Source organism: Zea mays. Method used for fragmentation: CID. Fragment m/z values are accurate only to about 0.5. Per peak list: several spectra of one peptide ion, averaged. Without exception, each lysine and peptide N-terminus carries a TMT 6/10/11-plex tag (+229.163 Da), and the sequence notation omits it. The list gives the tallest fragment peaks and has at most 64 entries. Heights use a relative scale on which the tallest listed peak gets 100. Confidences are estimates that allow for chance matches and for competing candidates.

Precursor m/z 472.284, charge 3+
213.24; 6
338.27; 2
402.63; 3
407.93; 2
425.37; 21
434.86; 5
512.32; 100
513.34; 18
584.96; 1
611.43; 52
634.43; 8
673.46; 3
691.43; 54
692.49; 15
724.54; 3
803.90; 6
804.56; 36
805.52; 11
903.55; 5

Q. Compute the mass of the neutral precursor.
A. Neutral mass = 3 × (m/z − 1.00728) = 1413.830 Da.

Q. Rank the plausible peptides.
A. AFVSGLVSHLR (99%)

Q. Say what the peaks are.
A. 213.24 [y3^2+], 402.63 [b6^2+], 425.37 [y3], 434.86 [y8^2+], 512.32 [y4], 513.34 [y4 13C], 611.43 [y5], 634.43 [b4], 673.46 [b5-H2O], 691.43 [b5], 692.49 [b5 13C], 724.54 [y6], 804.56 [b6], 805.52 [b6 13C], 903.55 [b7]

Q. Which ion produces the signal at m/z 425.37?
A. The ion at m/z 425.37 is y3, corresponding to the last 3 residues (HLR), charge 1+.

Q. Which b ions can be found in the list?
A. b4, b5, b6 and b7.